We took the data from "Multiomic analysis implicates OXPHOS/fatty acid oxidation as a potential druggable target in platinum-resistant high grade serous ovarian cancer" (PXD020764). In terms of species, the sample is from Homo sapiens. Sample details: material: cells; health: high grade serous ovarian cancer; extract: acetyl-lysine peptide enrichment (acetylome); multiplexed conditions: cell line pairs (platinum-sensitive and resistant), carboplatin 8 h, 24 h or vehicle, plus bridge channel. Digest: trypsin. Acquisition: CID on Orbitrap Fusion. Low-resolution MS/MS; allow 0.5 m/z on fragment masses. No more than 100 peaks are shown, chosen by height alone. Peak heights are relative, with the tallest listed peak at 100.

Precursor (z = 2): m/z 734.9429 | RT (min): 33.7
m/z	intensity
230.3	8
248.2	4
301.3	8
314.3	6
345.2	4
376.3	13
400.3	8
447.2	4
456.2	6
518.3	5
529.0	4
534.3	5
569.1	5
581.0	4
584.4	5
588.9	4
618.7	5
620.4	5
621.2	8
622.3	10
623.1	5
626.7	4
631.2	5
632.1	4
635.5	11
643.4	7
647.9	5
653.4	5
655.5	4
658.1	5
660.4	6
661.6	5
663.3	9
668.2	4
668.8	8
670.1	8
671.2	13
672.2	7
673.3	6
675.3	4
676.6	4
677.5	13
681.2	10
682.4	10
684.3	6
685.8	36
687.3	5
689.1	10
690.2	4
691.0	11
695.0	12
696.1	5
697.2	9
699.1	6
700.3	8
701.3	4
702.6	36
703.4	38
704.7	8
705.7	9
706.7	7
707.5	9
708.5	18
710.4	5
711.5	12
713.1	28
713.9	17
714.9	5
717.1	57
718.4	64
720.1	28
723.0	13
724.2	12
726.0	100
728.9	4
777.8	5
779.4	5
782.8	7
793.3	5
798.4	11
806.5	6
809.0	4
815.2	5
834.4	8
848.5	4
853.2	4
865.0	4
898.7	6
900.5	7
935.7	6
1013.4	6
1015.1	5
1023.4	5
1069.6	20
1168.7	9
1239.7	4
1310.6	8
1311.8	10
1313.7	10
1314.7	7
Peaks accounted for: 301.3 -> b1 | 376.3 -> y1 | 400.3 -> b2 | 534.3 -> y3 | 635.5 -> y4 | 653.4 -> b4-18 | 726.0 -> parent-18(2+) | 798.4 -> y5 | 806.5 -> a5 | 834.4 -> b5 | 935.7 -> b6 | 1069.6 -> y7 | 1168.7 -> y8
Candidate: [TMT6plex]-AVTK[Acetyl]YTSAK[TMT6plex]
Confidence: 99%
Modifications: a TMT 6/10/11-plex tag on the N-terminus, acetylation on K4 and a TMT 6/10/11-plex tag on K9
Formula: C61[13C]8H115N13[15N]2O19
Calculated mass: 1467.8703 Da
Precursor mass error: +0.7 ppm
Intensity explained: 20%
Bond coverage: 6 of 8
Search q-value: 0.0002
Observed mass: 1467.871 Da
Stretches of unproven order: T3-K4, S7-A8